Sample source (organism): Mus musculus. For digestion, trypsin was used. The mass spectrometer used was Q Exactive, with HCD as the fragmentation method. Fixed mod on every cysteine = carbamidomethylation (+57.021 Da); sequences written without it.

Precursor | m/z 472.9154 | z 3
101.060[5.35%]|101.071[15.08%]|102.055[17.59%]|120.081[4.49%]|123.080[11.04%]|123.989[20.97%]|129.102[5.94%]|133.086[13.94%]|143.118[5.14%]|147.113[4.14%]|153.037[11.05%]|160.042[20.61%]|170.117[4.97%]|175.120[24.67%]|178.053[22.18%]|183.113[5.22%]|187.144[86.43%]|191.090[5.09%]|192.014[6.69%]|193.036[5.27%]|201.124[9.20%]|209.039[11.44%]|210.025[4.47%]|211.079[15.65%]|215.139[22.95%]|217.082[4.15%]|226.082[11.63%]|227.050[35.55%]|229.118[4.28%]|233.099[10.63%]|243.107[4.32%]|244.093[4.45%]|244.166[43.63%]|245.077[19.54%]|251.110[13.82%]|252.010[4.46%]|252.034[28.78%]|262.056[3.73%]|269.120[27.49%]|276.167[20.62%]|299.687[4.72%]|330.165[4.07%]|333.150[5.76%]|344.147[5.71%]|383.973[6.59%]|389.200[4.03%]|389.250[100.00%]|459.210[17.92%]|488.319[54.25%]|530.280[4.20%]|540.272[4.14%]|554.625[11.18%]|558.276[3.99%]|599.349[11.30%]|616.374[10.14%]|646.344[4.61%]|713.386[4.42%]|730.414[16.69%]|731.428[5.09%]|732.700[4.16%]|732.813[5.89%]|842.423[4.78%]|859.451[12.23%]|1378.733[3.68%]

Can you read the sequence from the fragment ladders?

For the precursor at m/z 472.9154 in charge state 3+, the neutral mass is 1415.724 Da.

y series (read from the C-terminus; start 19.018, water plus a proton):
y1 175.120: +156.102 = R
y2 276.167: +101.047 = T
y3 389.250: +113.083 = L/I
y4 488.319: +99.069 = V
y5 616.374: +128.055 = Q
y6 730.414: +114.040 = N
y7 859.451: +129.037 = E
Step from the final y ion to the whole peptide (MH+): 557.28 = a gap (residues unknown)

b-ion series, N-terminus onward, starting at 1.007 (a proton):
b2 215.139: +214.132 = a gap that may be L/I + T (this step gives no order)
b3 330.165: +115.026 = a gap consistent with D
b4 459.210: +129.045 = E
b5 558.276: +99.066 = V

Partial sequence: {214.132}{115.026}EVENQVLTR. Mass does not tell L from I, so L stands for either.

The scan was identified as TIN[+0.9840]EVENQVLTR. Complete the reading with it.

TI weighs 214.132, for the gap of 214.132.
N[+0.9840] weighs 115.027, for the gap of 115.026.
The peptide's calculated mass is 1415.726 Da.

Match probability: 99%
Annotated peaks: 101.071 -> Imm-Q, 102.055 -> Imm-E, 175.120 -> y1, 187.144 -> a2, 201.124 -> internal IN[+0.9840]-CO, 215.139 -> b2, 217.082 -> internal N[+0.9840]E-CO, 226.082 -> internal EN-H2O, 229.118 -> internal IN[+0.9840], 243.107 -> internal NQ, 244.093 -> internal EN, 245.077 -> internal N[+0.9840]E, 276.167 -> y2, 299.687 -> y5-H2O 2+, 330.165 -> b3, 344.147 -> internal N[+0.9840]EV, 389.250 -> y3, 459.210 -> b4, 488.319 -> y4, 530.280 -> a5, 540.272 -> b5-H2O, 558.276 -> b5, 599.349 -> y5-NH3, 616.374 -> y5, 713.386 -> y6-NH3, 730.414 -> y6, 842.423 -> y7-NH3, 859.451 -> y7